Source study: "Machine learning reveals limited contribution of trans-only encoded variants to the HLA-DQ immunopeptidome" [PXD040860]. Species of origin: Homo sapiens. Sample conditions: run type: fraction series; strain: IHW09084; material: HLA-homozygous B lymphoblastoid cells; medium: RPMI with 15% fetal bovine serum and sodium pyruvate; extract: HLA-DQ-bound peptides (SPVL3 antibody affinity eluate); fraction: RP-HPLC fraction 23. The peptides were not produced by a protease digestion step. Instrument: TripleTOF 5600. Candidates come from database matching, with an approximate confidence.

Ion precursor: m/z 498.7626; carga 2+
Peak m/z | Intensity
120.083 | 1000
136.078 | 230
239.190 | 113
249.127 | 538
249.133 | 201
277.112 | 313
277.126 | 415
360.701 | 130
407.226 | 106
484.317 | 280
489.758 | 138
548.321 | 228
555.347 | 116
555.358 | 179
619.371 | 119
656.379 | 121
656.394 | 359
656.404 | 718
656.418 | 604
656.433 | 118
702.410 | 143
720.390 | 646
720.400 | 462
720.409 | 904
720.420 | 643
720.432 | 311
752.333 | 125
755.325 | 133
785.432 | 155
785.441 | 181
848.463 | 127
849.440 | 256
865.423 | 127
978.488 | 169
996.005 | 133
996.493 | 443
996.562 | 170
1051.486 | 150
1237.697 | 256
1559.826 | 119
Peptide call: FETAM[+15.9949]RLL [98%]
Modifications: oxidation on M5; Theoretical neutral mass: 995.5110 Da; Share of listed intensity explained: 39%; Bond coverage: 6 of 7; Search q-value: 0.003; Observed mass: 995.511 Da; Residues the ladder does not order: M5-R6
Annotated peaks: [(548.321, "y4"), (619.371, "y5"), (720.409, "y6"), (360.701, "y6++"), (849.440, "y7"), (752.333, "b6"), (865.423, "b7"), (555.358, "y5-CH4SO"), (656.404, "y6-CH4SO"), (702.410, "y6-H2O"), (249.127, "a2"), (489.758, "p-H2O++"), (120.083, "immonium F")]